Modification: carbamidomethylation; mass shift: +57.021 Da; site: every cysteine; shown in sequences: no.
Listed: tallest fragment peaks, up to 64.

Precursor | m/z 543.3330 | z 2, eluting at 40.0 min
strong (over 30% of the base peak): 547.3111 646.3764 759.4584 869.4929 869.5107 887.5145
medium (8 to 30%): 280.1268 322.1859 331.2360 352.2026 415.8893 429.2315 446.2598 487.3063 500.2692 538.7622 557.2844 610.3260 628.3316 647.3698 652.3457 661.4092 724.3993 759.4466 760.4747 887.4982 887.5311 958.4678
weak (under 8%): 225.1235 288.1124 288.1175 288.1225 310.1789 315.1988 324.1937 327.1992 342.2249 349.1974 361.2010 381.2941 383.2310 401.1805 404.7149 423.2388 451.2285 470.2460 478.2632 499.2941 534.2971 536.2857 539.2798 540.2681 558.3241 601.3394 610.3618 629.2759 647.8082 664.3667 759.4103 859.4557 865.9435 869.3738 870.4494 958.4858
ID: VVQLVTDALK
Confidence in the match: almost certain
Calculated monoisotopic mass: 1084.6492 Da
Precursor mass error: +2.1 ppm
Taxon: Chryseobacterium nematophagum
Identified fragments:
m/z 288.1175: TDA internal
m/z 310.1789: b3-NH3
m/z 327.1992: b3
m/z 331.2360: y3
m/z 429.2315: y4-NH3
m/z 446.2598: y4
m/z 547.3111: y5
m/z 646.3764: y6
m/z 759.4584: y7
m/z 869.5107: y8-H2O
m/z 887.5145: y8

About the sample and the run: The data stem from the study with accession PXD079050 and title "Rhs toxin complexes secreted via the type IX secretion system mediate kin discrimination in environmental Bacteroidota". In terms of species, the sample is from Chryseobacterium nematophagum. Sample details: material: culture supernatant (secreted proteins); genotype: wild type; time: overnight culture; extract: TCA precipitation. Proteins were cut into peptides with trypsin. Instrument | timsTOF HT.